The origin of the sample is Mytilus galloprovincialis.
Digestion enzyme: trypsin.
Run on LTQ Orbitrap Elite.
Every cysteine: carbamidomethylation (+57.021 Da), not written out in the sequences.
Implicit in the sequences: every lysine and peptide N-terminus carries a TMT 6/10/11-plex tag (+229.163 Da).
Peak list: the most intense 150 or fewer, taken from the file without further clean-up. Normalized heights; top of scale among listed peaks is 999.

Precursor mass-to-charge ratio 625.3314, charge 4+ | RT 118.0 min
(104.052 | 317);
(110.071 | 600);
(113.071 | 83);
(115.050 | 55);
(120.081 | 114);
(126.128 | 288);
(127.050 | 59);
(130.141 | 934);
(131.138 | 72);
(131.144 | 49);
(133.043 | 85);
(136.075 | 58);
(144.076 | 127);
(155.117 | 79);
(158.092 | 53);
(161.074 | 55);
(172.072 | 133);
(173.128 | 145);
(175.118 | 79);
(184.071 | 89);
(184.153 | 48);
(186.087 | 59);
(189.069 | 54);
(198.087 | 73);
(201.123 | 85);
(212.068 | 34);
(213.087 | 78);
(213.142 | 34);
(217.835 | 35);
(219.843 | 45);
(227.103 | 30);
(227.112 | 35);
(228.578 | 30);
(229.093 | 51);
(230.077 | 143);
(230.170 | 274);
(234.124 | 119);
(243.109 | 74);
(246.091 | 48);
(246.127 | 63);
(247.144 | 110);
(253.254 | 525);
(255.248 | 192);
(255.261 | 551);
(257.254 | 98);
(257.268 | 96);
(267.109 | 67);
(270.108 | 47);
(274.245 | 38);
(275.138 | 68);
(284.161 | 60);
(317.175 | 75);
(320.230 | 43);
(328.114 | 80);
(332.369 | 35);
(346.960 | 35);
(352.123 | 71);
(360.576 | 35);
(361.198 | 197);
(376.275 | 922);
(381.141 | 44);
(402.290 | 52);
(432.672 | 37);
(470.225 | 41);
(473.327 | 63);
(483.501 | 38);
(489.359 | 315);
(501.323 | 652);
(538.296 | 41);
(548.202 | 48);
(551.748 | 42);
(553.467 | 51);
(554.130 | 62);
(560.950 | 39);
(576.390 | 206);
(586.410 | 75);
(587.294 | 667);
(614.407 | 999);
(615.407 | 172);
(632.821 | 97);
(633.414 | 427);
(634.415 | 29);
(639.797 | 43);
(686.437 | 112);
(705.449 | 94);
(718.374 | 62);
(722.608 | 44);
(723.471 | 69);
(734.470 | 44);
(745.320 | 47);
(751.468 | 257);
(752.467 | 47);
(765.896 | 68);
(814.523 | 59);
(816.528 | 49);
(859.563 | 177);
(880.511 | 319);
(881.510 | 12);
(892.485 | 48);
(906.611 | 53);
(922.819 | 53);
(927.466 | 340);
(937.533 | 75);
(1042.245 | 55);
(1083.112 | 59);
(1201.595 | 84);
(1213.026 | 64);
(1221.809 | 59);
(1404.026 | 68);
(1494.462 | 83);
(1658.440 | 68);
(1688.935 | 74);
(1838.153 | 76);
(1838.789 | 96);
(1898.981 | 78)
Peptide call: SIAIHEGPDDLGMGGDAGSLK
Confidence: 99%
Modifications: only the fixed ones
Calculated monoisotopic mass: 2497.2888 Da
Precursor error: +3.1 ppm
Intensity explained: 54%
Measured neutral mass: 2497.296 Da
Residues the ladder does not order: S1-A3, P8-D10, L11-A17
Fragment ions:
- 376.275: y1
- 489.359: y2
- 576.390: y3
- 633.414: y4
- 501.323: b3
- 614.407: b4
- 751.468: b5
- 880.511: b6
- 937.533: b7
- 632.821: b10 2+
- 615.407: y4-H2O
- 686.437: y5-H2O
- 402.290: a2
- 473.327: a3
- 586.410: a4
- 723.471: a5
- 115.050: internal-GG
- 161.074: internal-GM-CO
- 173.128: internal-SL-CO
- 189.069: internal-GM
- 201.123: internal-SL
- 213.087: internal-PD
- 230.077: internal-GGD
- 246.091: internal-GMG
- 267.109: internal-HE
- 270.108: internal-GPD
- 328.114: internal-PDD
- 104.052: immonium M
- 110.071: immonium H
- 230.170: tag ion
- 126.128: reporter ion
- 130.141: reporter ion
- 131.138: reporter ion
- 131.144: reporter ion
- 634.415: y4 iso1
- 752.467: b5 iso1
- 881.510: b6 iso1